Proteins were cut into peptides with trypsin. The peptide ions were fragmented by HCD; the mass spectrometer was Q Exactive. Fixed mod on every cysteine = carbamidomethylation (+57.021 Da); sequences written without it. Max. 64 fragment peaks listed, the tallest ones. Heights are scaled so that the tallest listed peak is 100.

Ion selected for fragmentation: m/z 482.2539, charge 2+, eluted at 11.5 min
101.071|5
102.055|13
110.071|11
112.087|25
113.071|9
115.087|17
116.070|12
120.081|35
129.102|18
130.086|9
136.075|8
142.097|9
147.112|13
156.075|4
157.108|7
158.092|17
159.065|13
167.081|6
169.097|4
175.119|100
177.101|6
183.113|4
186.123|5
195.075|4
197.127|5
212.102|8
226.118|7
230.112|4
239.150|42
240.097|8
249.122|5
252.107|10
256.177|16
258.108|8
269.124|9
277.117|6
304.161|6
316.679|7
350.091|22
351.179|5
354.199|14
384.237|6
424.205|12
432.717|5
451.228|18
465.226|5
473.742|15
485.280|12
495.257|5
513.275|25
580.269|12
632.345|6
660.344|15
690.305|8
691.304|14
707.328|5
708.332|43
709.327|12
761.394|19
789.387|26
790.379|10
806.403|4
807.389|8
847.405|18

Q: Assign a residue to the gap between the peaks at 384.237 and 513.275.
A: The distance between the peaks is 129.038, which fits the residue mass of glutamate (E), 129.043.

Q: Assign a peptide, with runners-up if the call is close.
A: VRQEFER
Certainty: secure

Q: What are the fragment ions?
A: 101.071 [imm(Q)]; 102.055 [imm(E)]; 112.087 [imm(R-NH3)]; 120.081 [imm(F)]; 157.108 [y1-H2O]; 158.092 [y1-NH3]; 175.119 [y1]; 230.112 [QE-CO internal]; 239.150 [b2-NH3]; 240.097 [QE-H2O internal]; 249.122 [EF-CO internal]; 256.177 [b2]; 258.108 [QE internal]; 277.117 [EF internal]; 304.161 [y2]; 384.237 [b3]; 424.205 [y6-NH3²⁺]; 432.717 [y6²⁺]; 451.228 [y3]; 473.742 [precursor-NH3²⁺]; 485.280 [a4]; 513.275 [b4]; 580.269 [y4]; 660.344 [b5]; 691.304 [y5-NH3]; 708.332 [y5]; 761.394 [a6]; 789.387 [b6]; 847.405 [y6-NH3]